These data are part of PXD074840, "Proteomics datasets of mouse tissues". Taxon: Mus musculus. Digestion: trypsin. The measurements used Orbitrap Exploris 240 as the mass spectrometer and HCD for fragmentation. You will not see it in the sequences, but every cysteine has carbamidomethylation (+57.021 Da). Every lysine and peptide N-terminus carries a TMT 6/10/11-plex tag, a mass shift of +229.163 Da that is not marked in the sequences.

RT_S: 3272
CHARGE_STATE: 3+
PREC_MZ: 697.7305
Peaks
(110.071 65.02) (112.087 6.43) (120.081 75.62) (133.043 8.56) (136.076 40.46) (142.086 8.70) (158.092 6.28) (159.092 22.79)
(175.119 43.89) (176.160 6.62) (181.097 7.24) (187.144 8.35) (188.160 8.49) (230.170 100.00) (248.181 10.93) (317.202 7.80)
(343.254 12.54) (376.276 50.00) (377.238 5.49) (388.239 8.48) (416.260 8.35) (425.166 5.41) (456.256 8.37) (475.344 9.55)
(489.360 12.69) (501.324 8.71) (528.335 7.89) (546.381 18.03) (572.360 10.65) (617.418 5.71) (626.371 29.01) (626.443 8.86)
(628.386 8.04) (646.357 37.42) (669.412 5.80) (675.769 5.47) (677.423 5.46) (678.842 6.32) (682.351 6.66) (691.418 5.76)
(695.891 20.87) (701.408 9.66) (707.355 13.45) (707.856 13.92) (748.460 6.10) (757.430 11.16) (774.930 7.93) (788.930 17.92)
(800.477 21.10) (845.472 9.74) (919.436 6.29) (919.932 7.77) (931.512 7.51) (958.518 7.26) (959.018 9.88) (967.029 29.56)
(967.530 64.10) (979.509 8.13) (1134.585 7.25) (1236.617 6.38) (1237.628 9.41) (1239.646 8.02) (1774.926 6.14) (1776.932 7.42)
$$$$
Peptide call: SALACSKDVWILNR
Assignment confidence: 0.99
Formula: C87[13C]8H157N23[15N]2O25S
Mass error: -0.7 ppm
Explained intensity: 33%
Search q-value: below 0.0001
From protein: Aminopeptidase N (Anpep, P97449)
Protein's organism: Mus musculus
Observed mass: 2090.170 Da
Peak identities: 230.170 = cleaved tag, 175.119 = y1, 646.357 = b8++, 159.092 = W immonium, 800.477 = y6, 695.891 = b9++, 788.930 = b10++, 572.360 = b4, 845.472 = b11++, 701.408 = y5, 501.324 = b3, 133.043 = C(cam) immonium, 388.239 = b2, 317.202 = b1, 112.087 = R-NH3 immonium, 158.092 = y1-NH3